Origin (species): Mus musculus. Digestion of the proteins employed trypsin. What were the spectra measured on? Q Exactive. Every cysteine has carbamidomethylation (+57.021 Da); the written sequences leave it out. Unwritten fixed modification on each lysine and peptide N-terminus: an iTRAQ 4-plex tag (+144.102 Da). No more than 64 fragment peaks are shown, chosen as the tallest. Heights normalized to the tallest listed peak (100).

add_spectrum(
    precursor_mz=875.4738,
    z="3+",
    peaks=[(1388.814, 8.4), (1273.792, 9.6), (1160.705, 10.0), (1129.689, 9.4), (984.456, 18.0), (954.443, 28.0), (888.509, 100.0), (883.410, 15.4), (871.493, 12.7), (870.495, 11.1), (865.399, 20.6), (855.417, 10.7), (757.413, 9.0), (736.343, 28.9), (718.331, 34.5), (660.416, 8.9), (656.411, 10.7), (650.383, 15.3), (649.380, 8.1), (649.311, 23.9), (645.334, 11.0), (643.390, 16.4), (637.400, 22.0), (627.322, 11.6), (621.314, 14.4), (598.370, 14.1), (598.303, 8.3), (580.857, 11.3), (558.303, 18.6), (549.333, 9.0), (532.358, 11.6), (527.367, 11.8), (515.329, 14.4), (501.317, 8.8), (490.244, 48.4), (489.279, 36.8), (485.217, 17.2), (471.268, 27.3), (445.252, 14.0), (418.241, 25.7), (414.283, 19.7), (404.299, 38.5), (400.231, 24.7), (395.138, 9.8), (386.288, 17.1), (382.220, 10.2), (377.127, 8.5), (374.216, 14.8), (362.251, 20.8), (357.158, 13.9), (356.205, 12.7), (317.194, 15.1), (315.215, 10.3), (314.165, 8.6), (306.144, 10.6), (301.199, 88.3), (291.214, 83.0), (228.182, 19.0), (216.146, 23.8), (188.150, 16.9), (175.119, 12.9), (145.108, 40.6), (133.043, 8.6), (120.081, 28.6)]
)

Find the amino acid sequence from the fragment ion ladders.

The uncharged mass of the precursor at m/z 875.4738 (3+) is 2623.400 Da.

y ions in order from the C-terminus, measured from water plus a proton (19.018):
y1 291.214: +272.196 = K(+144.10)
y2 404.299: +113.085 = L/I
y3 532.358: +128.059 = Q
y4 660.416: +128.058 = Q
y6 888.509: +228.093 = possibly D + L/I, or E + V, or M + P, or N + N (order not shown)
y7 1160.705: +272.196 = K(+144.10)
y8 1273.792: +113.087 = L/I
Last y ion to MH+: 1350.61 = a gap, left open

The b ladder begins at 1.007 (a proton) and is read from the N-terminus:
b1 216.146: +215.139 = A with the terminal +144.10
b2 317.194: +101.048 = T
b3 418.241: +101.047 = T
b4 489.279: +71.038 = A
b5 649.311: +160.032 = C(+57.02)
b6 736.343: +87.032 = S
b7 883.410: +147.067 = F
b8 954.443: +71.033 = A

Between the cleavages of b 954.443 and y 1273.792, by the precursor mass: 397.18 = a gap, left open

Sequence with mass gaps: ATTACSFA<gap 397.18>LK<gap 228.093>QQLK. Leu and Ile weigh the same, so both are written L.

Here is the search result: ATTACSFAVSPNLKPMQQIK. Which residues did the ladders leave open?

397.18 = VSPN (calculated 397.196)
228.093 = PM (calculated 228.093)
The peptide's calculated mass is 2623.419 Da.

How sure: 0.90
What each peak is: y1 at 291.214 | y2 at 404.299 | y3 at 532.358 | y4 at 660.416 | y6 at 888.509 | y7 at 1160.705 | y7(2+) at 580.857 | y8 at 1273.792 | y8(2+) at 637.400 | b1 at 216.146 | b2 at 317.194 | b3 at 418.241 | b4 at 489.279 | b5 at 649.311 | b6 at 736.343 | b7 at 883.410 | b8 at 954.443 | y2-H2O at 386.288 | y3-NH3 at 515.329 | y4-NH3 at 643.390 | b3-H2O at 400.231 | b4-H2O at 471.268 | b6-H2O at 718.331 | b7-H2O at 865.399 | a1 at 188.150 | a5 at 621.314 | a7 at 855.417 | int SFA at 306.144 | int PMQ at 357.158 | int CSF-H2O at 377.127 | int CSF at 395.138 | int PMQQ at 485.217 | int PMQQI at 598.303 | imm(F) at 120.081 | imm(C(cam)) at 133.043 | cleaved tag at 145.108